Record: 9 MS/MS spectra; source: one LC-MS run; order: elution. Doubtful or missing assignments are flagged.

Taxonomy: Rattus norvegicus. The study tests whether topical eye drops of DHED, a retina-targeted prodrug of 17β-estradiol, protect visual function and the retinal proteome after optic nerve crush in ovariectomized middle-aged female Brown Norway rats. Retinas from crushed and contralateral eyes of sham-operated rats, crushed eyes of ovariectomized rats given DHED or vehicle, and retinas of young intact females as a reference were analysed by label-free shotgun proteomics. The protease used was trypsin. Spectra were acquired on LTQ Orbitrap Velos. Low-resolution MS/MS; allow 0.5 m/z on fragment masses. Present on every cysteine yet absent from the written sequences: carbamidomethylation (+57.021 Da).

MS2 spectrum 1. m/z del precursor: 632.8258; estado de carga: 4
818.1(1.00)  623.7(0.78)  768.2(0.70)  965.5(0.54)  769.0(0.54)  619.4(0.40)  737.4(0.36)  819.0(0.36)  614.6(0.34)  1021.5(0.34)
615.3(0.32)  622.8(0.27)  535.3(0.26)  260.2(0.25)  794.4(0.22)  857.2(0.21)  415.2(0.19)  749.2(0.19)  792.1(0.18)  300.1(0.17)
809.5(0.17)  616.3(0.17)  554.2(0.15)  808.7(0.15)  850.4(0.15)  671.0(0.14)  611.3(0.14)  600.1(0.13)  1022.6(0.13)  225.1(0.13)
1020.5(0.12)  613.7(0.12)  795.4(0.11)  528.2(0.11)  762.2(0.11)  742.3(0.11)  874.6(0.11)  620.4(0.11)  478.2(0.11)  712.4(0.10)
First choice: DQ(deam)SFPAPAPTPLKDPGPVIPEPEK - 0.20; DQSFPAPAPTPLKDPGPVIPEPEK selected as M+1 - 0.20; none of these - 0.60
A deamidated peptide is hard to tell from a heavier isotope of the unmodified one.
Peak annotations under the best match:
| m/z | ion |
|---|---|
| 300.1 | y5(2+) |
| 712.4 | y6 |
| 762.2 | y22(3+) |
| 794.4 | y7-17 |
| 795.4 | y7-17 M+1 |
| 850.4 | b17-18(2+) |
| 965.5 | y9 |

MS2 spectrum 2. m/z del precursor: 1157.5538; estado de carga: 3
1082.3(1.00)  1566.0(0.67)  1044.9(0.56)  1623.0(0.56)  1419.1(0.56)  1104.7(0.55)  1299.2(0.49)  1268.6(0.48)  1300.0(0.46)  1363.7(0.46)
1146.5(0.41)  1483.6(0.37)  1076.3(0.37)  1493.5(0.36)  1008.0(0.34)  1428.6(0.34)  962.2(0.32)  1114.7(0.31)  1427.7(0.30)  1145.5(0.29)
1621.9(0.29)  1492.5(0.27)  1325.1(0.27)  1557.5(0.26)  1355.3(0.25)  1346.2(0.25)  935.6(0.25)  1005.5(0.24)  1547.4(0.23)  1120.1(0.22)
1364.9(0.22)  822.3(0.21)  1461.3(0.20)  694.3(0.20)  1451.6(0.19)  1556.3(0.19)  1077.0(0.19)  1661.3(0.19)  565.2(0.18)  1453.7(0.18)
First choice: IIIFEQENFQGHSHELSGPCPNLKETGMEK selected as M+1 - 0.70; IIIFEQENFQGHSHELSGPCPN(deam)LKETGMEK - 0.10; none of these - 0.20
Peak annotations under the best match:
| m/z | ion |
|---|---|
| 565.2 | y5 |
| 694.3 | y6 |
| 822.3 | y7 |
| 935.6 | y8 |
| 962.2 | b16(2+) |
| 1005.5 | b17(2+) |
| 1008.0 | y18(2+) |
| 1076.3 | y19(2+) |
| 1104.7 | y20(2+) |
| 1146.5 | y10 |
| 1299.2 | y23(2+) |
| 1325.1 | b23(2+) |
| 1363.7 | y24(2+) |
| 1427.7 | y25(2+) |
| 1453.7 | b25(2+) |
| 1492.5 | y26(2+) |
| 1547.4 | y14 |
| 1566.0 | y27(2+) |

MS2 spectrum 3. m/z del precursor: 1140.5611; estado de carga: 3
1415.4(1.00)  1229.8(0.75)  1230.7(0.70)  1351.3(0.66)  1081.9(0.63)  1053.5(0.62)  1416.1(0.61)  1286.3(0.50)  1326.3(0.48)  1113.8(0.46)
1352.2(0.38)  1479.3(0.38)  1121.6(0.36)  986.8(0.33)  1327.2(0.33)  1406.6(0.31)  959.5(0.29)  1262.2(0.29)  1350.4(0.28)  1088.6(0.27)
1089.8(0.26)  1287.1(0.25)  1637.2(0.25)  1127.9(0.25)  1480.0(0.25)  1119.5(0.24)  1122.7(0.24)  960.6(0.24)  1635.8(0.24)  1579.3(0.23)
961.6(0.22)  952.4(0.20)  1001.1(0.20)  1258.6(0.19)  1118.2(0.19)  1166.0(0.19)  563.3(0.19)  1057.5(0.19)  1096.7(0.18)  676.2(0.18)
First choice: MEAEKEELSEEIAALQQERDEGLLLAESEK selected as M+2 - 0.90
Formula: C143H237N37O57S
Peak annotations:
| m/z | ion |
|---|---|
| 563.3 | y5 |
| 676.2 | y6 |
| 959.5 | y9 |
| 986.8 | y26(3+) |
| 1053.5 | y28(3+) |
| 1057.5 | y19(2+) |
| 1088.6 | y10 |
| 1121.6 | y20(2+) |
| 1166.0 | b20(2+) |
| 1229.8 | y22(2+) |
| 1258.6 | b22(2+) |
| 1286.3 | y23(2+) |
| 1415.4 | y25(2+) |
| 1479.3 | y26(2+) |
| 1579.3 | y28(2+) |

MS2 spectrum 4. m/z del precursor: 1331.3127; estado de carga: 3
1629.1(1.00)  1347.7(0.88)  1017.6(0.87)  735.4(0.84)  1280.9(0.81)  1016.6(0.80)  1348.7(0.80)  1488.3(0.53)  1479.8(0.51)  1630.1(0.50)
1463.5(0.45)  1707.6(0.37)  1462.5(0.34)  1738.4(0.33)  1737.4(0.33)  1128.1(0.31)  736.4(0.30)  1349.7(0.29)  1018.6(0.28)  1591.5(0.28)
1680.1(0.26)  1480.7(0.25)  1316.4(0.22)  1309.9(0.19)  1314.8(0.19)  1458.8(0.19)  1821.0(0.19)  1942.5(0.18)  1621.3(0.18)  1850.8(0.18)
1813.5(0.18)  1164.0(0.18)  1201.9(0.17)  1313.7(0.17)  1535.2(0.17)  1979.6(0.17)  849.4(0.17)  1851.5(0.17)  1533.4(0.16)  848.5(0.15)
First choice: YLNQDYETLRNECLEAGALFQDPSFPALPSSLGFK selected as M+1 - 0.75; none of these - 0.25
Peak annotations:
| m/z | ion |
|---|---|
| 735.4 | y7 |
| 736.4 | y7 M+1 |
| 848.5 | y8 |
| 1016.6 | y10 |
| 1313.7 | b22-18(2+) |
| 1347.7 | y13 |
| 1348.7 | y13 M+1 |
| 1488.3 | b25(2+) |
| 1533.4 | y28(2+) |
| 1629.1 | b28(2+) |
| 1821.0 | b32(2+) |

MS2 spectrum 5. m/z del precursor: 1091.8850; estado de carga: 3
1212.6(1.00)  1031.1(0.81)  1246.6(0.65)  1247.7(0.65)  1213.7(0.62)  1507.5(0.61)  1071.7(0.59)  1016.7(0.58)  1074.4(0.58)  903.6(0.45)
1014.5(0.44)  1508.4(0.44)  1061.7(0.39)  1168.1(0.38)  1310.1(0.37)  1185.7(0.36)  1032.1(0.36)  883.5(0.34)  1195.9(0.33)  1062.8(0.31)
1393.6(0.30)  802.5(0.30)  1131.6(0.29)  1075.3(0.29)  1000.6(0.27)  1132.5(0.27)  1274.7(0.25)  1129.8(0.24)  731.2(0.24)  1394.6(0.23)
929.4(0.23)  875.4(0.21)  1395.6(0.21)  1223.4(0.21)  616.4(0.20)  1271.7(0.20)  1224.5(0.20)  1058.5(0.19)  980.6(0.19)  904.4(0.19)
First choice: KKEPVGEDESIPEDVLNFDDLTADTLAALK selected as M+1 - 0.85; none of these - 0.15
Formula: C143H230N34O53 | Source protein: Serine--tRNA ligase, cytoplasmic (Sars1, Q6P799)
Peak annotations:
| m/z | ion |
|---|---|
| 616.4 | y6 |
| 731.2 | y7 |
| 802.5 | y8 |
| 883.5 | b8 or b16(2+) |
| 903.6 | y9 |
| 904.4 | y9 M+1 |
| 1016.7 | y10 |
| 1031.1 | y19(2+) |
| 1071.7 | b19(2+) |
| 1131.6 | y11 |
| 1185.7 | b21(2+) |
| 1195.9 | y22(2+) |
| 1212.6 | b11 |
| 1213.7 | b11 M+1 |
| 1246.6 | y12 |
| 1271.7 | b23(2+) |
| 1393.6 | y13 |
| 1394.6 | y13 M+1 |
| 1507.5 | b28(2+) |

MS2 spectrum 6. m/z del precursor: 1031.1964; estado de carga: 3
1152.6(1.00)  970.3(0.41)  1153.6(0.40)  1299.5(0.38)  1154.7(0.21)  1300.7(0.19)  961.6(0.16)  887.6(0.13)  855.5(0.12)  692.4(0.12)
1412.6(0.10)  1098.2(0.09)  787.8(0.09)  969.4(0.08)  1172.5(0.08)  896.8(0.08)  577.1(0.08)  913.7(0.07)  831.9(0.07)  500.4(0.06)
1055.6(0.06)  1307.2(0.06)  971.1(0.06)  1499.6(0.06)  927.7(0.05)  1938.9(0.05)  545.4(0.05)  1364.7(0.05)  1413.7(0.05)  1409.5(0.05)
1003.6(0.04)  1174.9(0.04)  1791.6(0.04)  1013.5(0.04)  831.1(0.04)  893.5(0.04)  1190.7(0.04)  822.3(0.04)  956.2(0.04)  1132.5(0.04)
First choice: QLEDIRLDGNPINLSLFPEAYFCLPR selected as M+1 - 0.90
Formula: C140H216N36O41S | Source protein: Opticin (Optc, A0A096MK02)
Peak annotations:
| m/z | ion |
|---|---|
| 545.4 | y4 |
| 577.1 | y9(2+) |
| 692.4 | y5 |
| 787.8 | b14-18(2+) or b14-17(2+) |
| 831.1 | b15-18(2+) |
| 855.5 | y6 |
| 887.6 | b16-18(2+) |
| 896.8 | b16(2+) |
| 969.4 | y16(2+) |
| 970.3 | b17(2+) |
| 1055.6 | y8 |
| 1152.6 | y9 |
| 1153.6 | y9 M+1 |
| 1299.5 | y10 |
| 1300.7 | y10 M+1 |
| 1364.7 | b12 |
| 1412.6 | y11 |
| 1413.7 | y11 M+1 |
| 1938.9 | b17 |

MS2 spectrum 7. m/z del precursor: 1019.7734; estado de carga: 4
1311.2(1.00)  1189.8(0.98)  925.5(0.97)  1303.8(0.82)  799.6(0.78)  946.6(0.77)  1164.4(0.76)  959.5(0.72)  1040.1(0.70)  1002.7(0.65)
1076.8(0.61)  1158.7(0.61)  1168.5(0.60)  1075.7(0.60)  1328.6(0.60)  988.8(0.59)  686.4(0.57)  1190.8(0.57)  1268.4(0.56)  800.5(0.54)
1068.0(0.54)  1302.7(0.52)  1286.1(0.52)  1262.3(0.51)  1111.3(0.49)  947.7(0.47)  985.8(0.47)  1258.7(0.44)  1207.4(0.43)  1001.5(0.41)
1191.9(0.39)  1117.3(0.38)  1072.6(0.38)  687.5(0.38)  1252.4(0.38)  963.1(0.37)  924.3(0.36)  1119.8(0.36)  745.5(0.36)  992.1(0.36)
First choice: WVTAKEEDLNSFSIEDLKDLSSHQLNEFLAQVLQK selected as M+1 - 0.85; none of these - 0.15
Formula: C182H284N46O60 | Source protein: Leukotriene A-4 hydrolase (Lta4h, P30349)
Peak annotations:
| m/z | ion |
|---|---|
| 686.4 | y6 |
| 799.6 | y7 |
| 946.6 | y8 |
| 947.7 | y8 M+1 |
| 959.5 | b8 |
| 985.8 | y17(2+) |
| 1072.6 | b9 |
| 1075.7 | y9 |
| 1111.3 | b19(2+) |
| 1189.8 | y10 |
| 1190.8 | y10 M+1 |
| 1302.7 | y11 |
| 1328.6 | y23(2+) |

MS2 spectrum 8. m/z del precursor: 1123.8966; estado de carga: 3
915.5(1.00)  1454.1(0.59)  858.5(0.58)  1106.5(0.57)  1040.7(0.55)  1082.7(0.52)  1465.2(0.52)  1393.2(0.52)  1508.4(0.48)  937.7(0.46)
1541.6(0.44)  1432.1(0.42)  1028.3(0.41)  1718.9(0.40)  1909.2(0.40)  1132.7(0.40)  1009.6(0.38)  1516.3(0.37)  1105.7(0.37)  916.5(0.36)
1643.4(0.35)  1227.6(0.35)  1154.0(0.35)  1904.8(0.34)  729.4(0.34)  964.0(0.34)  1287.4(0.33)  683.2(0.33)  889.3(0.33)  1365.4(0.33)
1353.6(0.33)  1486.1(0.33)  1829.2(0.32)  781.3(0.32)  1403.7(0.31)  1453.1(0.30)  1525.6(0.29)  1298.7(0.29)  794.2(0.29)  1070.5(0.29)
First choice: GLGLGRVSSSPAREAPAGGSGDGLSSPSPLEYSPR selected as M+1 - 0.40; none of these - 0.60
Peak annotations:
| m/z | ion |
|---|---|
| 1082.7 | b12 |
| 1132.7 | y10 |
| 1486.1 | y30(2+) |

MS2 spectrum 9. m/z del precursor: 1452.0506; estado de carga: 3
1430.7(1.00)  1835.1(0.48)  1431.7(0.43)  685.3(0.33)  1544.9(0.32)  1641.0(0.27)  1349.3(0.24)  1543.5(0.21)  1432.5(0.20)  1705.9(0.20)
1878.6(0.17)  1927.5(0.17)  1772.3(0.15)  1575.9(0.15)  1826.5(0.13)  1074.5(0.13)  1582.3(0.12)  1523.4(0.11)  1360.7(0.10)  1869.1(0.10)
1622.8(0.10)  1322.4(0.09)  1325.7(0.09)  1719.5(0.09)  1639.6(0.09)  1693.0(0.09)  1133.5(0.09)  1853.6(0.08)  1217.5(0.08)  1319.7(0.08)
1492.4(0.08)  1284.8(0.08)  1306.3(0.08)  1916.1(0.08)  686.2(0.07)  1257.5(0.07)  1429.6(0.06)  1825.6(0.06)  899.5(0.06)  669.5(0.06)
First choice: ALGPFYPSRLFDQFFGEGLFEYDLLPFLSSTISPYYR(cit) - 0.30; none of these - 0.70
Peak annotations:
| m/z | ion |
|---|---|
| 669.5 | y5-17 |
| 1074.5 | y9 |
| 1284.8 | y22(2+) |
| 1349.3 | b23(2+) or y23-18(2+) |
| 1544.9 | y13 |
| 1622.8 | b14-17 |
| 1641.0 | b28(2+) |
| 1835.1 | b32(2+) |
| 1853.6 | y31(2+) |
| 1878.6 | b33(2+) |
| 1927.5 | b34(2+) |